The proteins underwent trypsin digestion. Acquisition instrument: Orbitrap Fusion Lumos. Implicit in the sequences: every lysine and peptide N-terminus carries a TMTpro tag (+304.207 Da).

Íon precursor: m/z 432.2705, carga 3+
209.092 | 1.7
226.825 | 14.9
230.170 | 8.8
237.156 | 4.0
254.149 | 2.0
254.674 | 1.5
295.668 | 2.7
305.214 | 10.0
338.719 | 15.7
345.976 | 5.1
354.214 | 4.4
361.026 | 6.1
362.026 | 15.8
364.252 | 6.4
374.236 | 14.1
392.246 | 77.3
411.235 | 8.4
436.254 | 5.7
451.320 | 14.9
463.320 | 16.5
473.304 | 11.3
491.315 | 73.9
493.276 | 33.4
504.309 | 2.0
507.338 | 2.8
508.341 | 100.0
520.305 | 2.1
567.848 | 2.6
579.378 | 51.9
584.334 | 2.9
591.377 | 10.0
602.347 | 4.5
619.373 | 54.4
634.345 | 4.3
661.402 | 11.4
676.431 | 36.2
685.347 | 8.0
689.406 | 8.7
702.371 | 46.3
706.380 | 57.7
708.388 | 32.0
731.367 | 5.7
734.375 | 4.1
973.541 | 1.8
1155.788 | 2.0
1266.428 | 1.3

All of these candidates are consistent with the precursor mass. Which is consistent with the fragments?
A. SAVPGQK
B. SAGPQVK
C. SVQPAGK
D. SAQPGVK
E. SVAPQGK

Choice C, SVQPAGK. Count the b and y ions that match: 3 for A, 3 for B, 9 for C, 2 for D and 5 for E.

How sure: secure, 99%
Labelled peaks: 451.320: y1, 508.341: y2, 254.674: y2 2+, 579.378: y3, 676.431: y4, 338.719: y4 2+, 392.246: b1, 491.315: b2, 619.373: b3, 473.304: b2-H2O, 602.347: b3-NH3, 364.252: a1, 463.320: a2, 591.377: a3, 305.214: whole tag